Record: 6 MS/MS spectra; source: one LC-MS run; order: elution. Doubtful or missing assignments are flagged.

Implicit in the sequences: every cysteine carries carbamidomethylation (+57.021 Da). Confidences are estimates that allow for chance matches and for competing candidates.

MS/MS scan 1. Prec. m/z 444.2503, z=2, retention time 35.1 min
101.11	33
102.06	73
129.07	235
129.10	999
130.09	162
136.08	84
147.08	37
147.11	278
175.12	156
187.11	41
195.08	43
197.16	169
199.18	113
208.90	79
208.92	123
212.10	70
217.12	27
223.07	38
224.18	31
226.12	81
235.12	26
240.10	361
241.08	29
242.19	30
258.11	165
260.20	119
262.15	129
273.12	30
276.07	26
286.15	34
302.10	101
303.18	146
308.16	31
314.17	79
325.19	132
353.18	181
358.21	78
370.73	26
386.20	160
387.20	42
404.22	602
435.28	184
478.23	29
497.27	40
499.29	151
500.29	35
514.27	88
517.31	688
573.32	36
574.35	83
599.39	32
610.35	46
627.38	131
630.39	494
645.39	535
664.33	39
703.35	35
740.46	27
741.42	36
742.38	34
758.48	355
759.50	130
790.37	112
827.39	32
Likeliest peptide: EQILTQR
Confidence in the match: 95%
Chemical formula: C37H66N12O13
Order not shown by the fragments: E1-Q2
Fragment ions:
* 517.31 = y4
* 404.22 = y3
* 630.39 = y5
* 240.10 = b2-H2O
* 353.18 = b3-H2O
* 258.11 = b2
* 175.12 = y1
* 303.18 = y2
* 102.06 = a1
* 387.20 = y3-NH3
* 741.42 = y6-NH3
* 500.29 = y4-NH3
* 286.15 = y2-NH3
* 241.08 = b2-NH3
* 370.73 = y6-H2O²⁺

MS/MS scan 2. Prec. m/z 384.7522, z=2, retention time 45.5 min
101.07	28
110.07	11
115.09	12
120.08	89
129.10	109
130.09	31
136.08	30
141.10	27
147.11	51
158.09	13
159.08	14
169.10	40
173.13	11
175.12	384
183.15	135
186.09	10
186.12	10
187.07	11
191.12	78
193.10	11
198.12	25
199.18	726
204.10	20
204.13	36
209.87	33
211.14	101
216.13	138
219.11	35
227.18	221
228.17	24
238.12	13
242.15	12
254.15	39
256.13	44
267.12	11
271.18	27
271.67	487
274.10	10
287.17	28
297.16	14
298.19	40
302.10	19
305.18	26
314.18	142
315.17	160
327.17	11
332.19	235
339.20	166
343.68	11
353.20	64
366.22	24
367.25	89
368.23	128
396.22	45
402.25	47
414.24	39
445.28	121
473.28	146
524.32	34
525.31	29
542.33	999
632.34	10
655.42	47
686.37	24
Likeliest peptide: ILPIQGK
Confidence in the match: 98%
Chemical formula: C36H65N9O9
Order not shown by the fragments: none
Fragment ions:
* 542.33 = y5
* 199.18 = a2
* 271.67 = y5²⁺
* 332.19 = y3
* 227.18 = b2
* 339.20 = int. PIQ
* 315.17 = y3-NH3
* 314.18 = y3-H2O
* 183.15 = int. LP-CO
* 445.28 = y4
* 129.10 = y1-H2O
* 211.14 = int. LP
* 147.11 = y1
* 655.42 = y6
* 396.22 = int. PIQG
* 204.13 = y2
* 130.09 = y1-NH3
* 525.31 = y5-NH3
* 101.07 = immonium Q
* 158.09 = int. QG-CO
* 242.15 = int. IQ
* 186.09 = int. QG
* 186.12 = y2-H2O

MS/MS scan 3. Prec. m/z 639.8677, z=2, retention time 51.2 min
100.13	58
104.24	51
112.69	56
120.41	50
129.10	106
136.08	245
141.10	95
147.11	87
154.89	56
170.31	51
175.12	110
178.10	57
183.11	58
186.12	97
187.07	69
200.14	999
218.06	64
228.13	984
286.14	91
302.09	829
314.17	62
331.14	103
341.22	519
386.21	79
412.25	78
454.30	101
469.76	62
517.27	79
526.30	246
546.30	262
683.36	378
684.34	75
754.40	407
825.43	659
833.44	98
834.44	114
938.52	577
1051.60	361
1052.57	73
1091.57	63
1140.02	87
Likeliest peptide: no reliable match

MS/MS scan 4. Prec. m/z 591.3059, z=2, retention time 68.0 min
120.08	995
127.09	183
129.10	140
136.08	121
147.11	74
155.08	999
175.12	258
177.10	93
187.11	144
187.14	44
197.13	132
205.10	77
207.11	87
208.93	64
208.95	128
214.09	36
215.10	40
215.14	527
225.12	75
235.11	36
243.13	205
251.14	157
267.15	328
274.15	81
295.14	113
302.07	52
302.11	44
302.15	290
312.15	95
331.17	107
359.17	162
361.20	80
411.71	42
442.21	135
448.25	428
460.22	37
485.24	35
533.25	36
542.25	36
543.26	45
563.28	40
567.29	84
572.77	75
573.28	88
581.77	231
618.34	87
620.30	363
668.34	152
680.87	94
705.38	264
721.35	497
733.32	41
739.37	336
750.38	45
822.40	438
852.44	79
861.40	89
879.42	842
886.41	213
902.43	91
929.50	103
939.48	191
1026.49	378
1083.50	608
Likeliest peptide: EISFSTEQLK
Confidence in the match: 85%
Alternatives: anything else - 15%
Chemical formula: C52H84N12O19
Order not shown by the fragments: E1-I2, T6-L9
Fragment ions:
* 120.08 = immonium F
* 215.14 = a2
* 705.38 = y6
* 243.13 = b2
* 939.48 = y8
* 129.10 = y1-H2O
* 312.15 = b3-H2O
* 618.34 = y5
* 852.44 = y7
* 225.12 = b2-H2O
* 147.11 = y1

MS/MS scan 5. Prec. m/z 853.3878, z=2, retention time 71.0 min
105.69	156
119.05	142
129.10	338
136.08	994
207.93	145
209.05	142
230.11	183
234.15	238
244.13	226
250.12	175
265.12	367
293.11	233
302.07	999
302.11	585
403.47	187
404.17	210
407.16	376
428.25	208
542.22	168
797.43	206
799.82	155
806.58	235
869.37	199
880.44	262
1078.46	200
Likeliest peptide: YENYQQFQEEISK
Confidence in the match: 80%
Alternatives: anything else - 20%
Fragment ions:
* 136.08 = immonium Y
* 407.16 = b3
* 265.12 = a2
* 129.10 = y1-H2O
* 880.44 = y7
* 234.15 = y2
* 293.11 = b2

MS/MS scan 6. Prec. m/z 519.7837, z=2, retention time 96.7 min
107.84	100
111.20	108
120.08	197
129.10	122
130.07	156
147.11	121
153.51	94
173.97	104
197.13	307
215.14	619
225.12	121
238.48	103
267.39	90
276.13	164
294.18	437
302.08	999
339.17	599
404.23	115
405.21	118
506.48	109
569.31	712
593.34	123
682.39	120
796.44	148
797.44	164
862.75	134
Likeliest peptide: ELNLFQFK
Confidence in the match: 98%
Chemical formula: C50H75N11O13
Order not shown by the fragments: E1-L2, F5-Q6
Fragment ions:
* 569.31 = y4
* 215.14 = a2
* 339.17 = b3-H2O
* 294.18 = y2
* 120.08 = immonium F
* 276.13 = int. FQ
* 796.44 = y6
* 129.10 = y1-H2O
* 225.12 = b2-H2O
* 147.11 = y1
* 682.39 = y5
* 405.21 = y3-NH3

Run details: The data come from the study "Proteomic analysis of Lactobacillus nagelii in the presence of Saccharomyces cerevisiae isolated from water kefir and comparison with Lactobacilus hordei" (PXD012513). Cultures TCA-precipitated, acetone washed, urea lysis with glass-bead disruption, DTT reduction, chloroacetamide alkylation, trypsin digestion, C18 desalting; nanoLC C18 120 min gradient on Q Exactive HF, data-dependent HCD, label-free. Conditions of this sample: organism: Liquorilactobacillus hordei; strain: TMW 1.1822; material: whole culture cells; treatment: none (single culture); time: 10 hour; medium: water kefir medium. The protease used was trypsin. Note that the data were acquired on Q Exactive HF with HCD fragmentation.